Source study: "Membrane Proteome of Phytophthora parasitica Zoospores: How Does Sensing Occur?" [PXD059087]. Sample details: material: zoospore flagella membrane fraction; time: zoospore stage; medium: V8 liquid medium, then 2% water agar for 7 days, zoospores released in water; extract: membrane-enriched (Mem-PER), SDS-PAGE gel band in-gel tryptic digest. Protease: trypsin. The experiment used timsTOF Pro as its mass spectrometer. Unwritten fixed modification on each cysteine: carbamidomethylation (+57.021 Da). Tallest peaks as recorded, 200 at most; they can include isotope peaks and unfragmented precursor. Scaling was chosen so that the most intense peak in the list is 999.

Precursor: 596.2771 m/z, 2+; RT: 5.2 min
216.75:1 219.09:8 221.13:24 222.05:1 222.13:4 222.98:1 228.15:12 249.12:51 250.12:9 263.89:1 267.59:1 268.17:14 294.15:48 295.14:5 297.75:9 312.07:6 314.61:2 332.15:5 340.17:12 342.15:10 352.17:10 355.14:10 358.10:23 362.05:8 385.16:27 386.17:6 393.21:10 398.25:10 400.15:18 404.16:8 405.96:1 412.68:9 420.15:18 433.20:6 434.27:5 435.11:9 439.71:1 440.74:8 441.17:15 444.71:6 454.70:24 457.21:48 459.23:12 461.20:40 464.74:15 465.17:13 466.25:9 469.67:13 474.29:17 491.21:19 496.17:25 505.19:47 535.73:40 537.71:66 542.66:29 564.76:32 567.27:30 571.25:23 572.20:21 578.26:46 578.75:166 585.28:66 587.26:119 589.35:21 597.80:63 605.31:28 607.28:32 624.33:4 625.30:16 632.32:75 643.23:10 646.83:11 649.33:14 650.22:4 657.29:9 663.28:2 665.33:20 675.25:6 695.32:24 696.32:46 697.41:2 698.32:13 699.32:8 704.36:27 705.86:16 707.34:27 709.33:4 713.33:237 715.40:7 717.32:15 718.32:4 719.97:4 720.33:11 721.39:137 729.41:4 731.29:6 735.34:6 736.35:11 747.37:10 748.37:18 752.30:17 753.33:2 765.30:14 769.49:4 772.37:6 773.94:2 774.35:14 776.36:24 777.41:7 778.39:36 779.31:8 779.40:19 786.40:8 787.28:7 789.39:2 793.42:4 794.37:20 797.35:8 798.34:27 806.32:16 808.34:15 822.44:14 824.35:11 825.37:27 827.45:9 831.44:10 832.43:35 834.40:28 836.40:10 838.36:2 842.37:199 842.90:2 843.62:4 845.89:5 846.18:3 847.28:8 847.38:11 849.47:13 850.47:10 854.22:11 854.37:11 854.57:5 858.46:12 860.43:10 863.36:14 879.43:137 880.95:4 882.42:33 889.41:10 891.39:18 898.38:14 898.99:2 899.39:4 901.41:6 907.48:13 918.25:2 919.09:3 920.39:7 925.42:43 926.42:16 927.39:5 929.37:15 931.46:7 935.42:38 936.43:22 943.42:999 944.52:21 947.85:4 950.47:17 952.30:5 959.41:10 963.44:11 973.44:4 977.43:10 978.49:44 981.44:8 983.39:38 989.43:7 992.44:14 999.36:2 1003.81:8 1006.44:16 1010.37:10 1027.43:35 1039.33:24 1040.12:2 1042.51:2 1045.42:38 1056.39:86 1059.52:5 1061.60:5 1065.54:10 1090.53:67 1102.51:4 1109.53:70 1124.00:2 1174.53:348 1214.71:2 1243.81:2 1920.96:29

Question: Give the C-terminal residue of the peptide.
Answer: K (lysine).

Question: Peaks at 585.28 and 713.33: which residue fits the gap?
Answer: The gap comes to 128.05. The residue that fits is glutamine (Q), residue mass 128.06.

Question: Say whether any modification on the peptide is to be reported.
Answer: Yes, the peptide is modified: oxidation on M8.

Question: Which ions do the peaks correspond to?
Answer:
y2 +M[Oxidation]K	294.15
y3 +Y	457.21
y4 +Q	585.28
y5 +Q	713.33
y6 +E	842.37
y7 +T	943.42
b2 +TF	249.12
b5 +TEQ	607.28
b6 +Q	735.34
b7 +Y	898.38
b8 +M[Oxidation]	1045.42
y3-CH4SO	393.21
y5-CH4SO	649.33
y5-NH3	696.32
y6-H2O	824.35
y6-H2O++	412.68
y7-CH4SO	879.43
y7-H2O	925.42
b4-H2O	461.20
b6-H2O	717.32
b8-CH4SO	981.44
b8-H2O	1027.43
a2	221.13
a6	707.34
prec-H2O++	587.26
int. EQQ	386.17
a2 13C	222.13
b6-H2O 13C	718.32
y7-H2O 13C	926.42

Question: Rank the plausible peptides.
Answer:
#1 TFTEQQYM[Oxidation]K (0.99)

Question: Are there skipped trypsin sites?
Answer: There are none.

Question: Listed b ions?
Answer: b2, b5, b6, b7 and b8.

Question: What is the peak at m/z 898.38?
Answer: You are looking at b7 at m/z 898.38, which corresponds to the first 7 residues (TFTEQQY), charge 1+.